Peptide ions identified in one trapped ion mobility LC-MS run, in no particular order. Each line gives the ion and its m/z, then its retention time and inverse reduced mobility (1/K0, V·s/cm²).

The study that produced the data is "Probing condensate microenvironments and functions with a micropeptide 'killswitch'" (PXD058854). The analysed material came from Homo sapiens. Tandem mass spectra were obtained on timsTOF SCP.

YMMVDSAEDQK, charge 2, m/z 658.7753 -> 1/K0 0.946, RT 21.6 min
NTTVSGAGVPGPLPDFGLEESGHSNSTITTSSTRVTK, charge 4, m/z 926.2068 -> 1/K0 1.113, RT 40.5 min
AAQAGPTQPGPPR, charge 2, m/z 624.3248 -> 1/K0 0.916, RT 13.8 min
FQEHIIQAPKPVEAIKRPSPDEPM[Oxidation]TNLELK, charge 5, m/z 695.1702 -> 1/K0 0.969, RT 33.8 min
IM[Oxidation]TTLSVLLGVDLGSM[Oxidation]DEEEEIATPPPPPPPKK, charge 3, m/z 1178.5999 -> 1/K0 1.278, RT 54.6 min
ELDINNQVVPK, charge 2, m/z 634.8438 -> 1/K0 0.924, RT 29.6 min
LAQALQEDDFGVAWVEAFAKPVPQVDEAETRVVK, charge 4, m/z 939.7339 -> 1/K0 1.112, RT 57.9 min
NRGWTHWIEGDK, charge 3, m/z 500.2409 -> 1/K0 0.763, RT 27.5 min
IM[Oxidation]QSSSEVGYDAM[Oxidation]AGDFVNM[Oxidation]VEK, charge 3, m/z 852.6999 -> 1/K0 1.048, RT 36.6 min
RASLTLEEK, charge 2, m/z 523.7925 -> 1/K0 0.879, RT 16.7 min
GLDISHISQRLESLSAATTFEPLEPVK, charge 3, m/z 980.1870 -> 1/K0 1.183, RT 56.3 min
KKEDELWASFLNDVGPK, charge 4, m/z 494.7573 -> 1/K0 0.799, RT 47.1 min
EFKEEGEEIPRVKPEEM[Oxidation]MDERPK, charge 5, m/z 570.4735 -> 1/K0 0.837, RT 29.7 min
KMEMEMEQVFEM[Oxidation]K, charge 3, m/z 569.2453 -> 1/K0 0.824, RT 36.4 min
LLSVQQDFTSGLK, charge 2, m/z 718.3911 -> 1/K0 0.999, RT 40.0 min
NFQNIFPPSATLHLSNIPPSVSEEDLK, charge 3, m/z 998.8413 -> 1/K0 1.050, RT 51.7 min
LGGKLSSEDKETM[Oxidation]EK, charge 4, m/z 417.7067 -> 1/K0 0.760, RT 14.0 min
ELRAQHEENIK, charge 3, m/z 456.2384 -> 1/K0 0.812, RT 11.5 min
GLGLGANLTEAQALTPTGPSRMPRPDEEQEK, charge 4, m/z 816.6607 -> 1/K0 0.967, RT 39.9 min
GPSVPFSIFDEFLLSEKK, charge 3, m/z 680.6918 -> 1/K0 0.922, RT 61.3 min
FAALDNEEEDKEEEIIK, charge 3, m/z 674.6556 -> 1/K0 0.958, RT 32.2 min
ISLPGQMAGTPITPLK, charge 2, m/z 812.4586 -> 1/K0 1.069, RT 44.1 min
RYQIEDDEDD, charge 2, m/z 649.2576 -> 1/K0 0.921, RT 16.4 min
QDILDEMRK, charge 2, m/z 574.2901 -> 1/K0 0.897, RT 28.1 min
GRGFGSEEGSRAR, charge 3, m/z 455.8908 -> 1/K0 0.803, RT 11.0 min
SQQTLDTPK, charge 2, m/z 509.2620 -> 1/K0 0.849, RT 13.6 min
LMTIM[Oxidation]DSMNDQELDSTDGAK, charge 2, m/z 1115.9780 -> 1/K0 1.237, RT 34.9 min
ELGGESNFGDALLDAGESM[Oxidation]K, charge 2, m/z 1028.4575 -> 1/K0 1.204, RT 42.2 min
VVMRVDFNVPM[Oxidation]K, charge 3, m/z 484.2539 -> 1/K0 0.795, RT 33.9 min
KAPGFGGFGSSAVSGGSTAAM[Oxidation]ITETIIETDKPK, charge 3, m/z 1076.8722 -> 1/K0 1.265, RT 48.4 min
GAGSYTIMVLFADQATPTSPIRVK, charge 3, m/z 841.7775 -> 1/K0 1.034, RT 54.1 min
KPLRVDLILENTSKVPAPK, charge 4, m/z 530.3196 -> 1/K0 0.890, RT 36.6 min
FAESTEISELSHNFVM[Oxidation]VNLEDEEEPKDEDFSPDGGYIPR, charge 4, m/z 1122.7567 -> 1/K0 0.995, RT 51.0 min
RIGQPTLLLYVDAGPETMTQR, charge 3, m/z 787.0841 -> 1/K0 0.918, RT 46.7 min
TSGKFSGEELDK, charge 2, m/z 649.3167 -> 1/K0 0.938, RT 15.5 min
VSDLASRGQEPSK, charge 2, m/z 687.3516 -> 1/K0 1.015, RT 12.1 min
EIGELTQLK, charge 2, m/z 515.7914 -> 1/K0 0.865, RT 30.0 min
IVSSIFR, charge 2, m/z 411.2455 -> 1/K0 0.749, RT 30.0 min
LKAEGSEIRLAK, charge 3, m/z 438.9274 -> 1/K0 0.775, RT 18.2 min
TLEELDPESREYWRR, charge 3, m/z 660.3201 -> 1/K0 0.877, RT 30.9 min
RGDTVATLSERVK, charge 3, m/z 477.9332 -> 1/K0 0.833, RT 19.0 min
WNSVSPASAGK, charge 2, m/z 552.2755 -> 1/K0 0.866, RT 18.0 min
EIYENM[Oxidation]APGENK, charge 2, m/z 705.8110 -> 1/K0 0.966, RT 15.6 min
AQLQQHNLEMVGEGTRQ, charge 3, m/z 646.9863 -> 1/K0 0.919, RT 23.8 min
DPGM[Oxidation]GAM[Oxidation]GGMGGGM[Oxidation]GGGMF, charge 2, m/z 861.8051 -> 1/K0 1.058, RT 33.6 min